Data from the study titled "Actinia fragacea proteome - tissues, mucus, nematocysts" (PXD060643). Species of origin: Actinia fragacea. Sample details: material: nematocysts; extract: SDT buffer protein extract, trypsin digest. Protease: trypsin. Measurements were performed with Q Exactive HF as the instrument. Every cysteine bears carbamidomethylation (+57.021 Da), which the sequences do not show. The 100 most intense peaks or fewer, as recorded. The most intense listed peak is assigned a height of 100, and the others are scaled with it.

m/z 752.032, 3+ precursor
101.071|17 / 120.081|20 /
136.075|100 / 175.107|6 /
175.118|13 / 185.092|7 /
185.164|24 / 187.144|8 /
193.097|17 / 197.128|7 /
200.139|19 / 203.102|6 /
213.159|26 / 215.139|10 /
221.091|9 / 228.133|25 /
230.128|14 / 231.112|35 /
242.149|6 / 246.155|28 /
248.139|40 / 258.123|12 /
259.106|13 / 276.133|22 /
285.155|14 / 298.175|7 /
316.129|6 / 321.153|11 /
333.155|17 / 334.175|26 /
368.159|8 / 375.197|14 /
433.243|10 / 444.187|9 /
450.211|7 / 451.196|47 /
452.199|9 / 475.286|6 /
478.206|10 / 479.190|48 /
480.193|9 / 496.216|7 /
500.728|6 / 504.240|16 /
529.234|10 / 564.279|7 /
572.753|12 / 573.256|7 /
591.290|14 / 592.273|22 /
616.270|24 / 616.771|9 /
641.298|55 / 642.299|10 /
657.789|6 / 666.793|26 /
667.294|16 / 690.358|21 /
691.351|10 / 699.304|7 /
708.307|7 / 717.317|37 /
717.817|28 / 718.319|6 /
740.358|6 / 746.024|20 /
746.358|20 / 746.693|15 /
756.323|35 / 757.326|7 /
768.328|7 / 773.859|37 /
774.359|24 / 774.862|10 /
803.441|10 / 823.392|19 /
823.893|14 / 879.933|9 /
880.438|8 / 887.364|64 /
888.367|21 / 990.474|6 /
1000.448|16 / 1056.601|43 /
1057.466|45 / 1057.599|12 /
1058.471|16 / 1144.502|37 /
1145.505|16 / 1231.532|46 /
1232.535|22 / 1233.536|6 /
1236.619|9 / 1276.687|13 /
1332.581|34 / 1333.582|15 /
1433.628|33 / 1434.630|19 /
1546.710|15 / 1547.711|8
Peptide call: QFGYLVLTTSSGIMDHEEAR
Estimated confidence: 99%
Mods: none; Molecular formula: C98H152N26O33S; Theoretical neutral mass: 2253.0736 Da; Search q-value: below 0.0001; Source protein: 40S ribosomal protein S15a-like (LOC116303416, A0A6P8IRB2); Location: 98-117
Peak annotations: 101.07 is a1, 120.08 is immonium F, 136.08 is immonium Y, 175.11 is TT-CO internal, 175.12 is y1, 185.09 is TT-H2O internal, 185.16 is LV-CO internal, 187.14 is LT-CO internal, 193.10 is GY-CO internal, 197.13 is LT-H2O internal, 203.10 is TT internal, 213.16 is LV internal, 215.14 is LT internal, 221.09 is GY internal, 246.16 is y2, 248.14 is a2, 258.12 is b2-H2O, 259.11 is b2-NH3, 276.13 is b2, 316.13 is b3-NH3, 321.15 is y5^2, 333.16 is b3, 334.18 is GYL internal, 368.16 is FGY internal, 375.20 is y3, 433.24 is GYLV internal, 444.19 is y7^2, 478.21 is b4-H2O, 479.19 is b4-NH3, 480.19 is b4-NH3 isotope, 496.22 is b4, 500.73 is y8^2, 504.24 is y4, 529.23 is y9^2, 572.75 is y10^2, 573.26 is y10^2 isotope, 591.29 is b5-H2O, 592.27 is b5-NH3, 616.27 is y11^2, 616.77 is y11^2 isotope, 641.30 is y5, 642.30 is y5 isotope, 657.79 is y12-H2O^2, 666.79 is y12^2, 667.29 is y12^2 isotope, 690.36 is b6-H2O, 708.31 is y13-H2O^2, 717.32 is y13^2, 717.82 is y13^2 isotope, 718.32 is y13^2 2nd isotope, 746.02 is prec-H2O^3, 746.36 is prec-H2O^3 isotope, 746.69 is prec-H2O^3 2nd isotope, 756.32 is y6, 757.33 is y6 isotope, 773.86 is y14^2, 774.36 is y14^2 isotope, 774.86 is y14^2 2nd isotope, 803.44 is b7-H2O, 823.39 is y15^2, 823.89 is y15^2 isotope, 879.93 is y16^2, 880.44 is y16^2 isotope, 887.36 is y7, 888.37 is y7 isotope, 1000.45 is y8, 1057.47 is y9, 1058.47 is y9 isotope, 1144.50 is y10, 1145.51 is y10 isotope, 1231.53 is y11, 1232.54 is y11 isotope, 1233.54 is y11 2nd isotope, 1236.62 is b12-H2O, 1332.58 is y12, 1333.58 is y12 isotope, 1433.63 is y13, 1434.63 is y13 isotope, 1546.71 is y14, 1547.71 is y14 isotope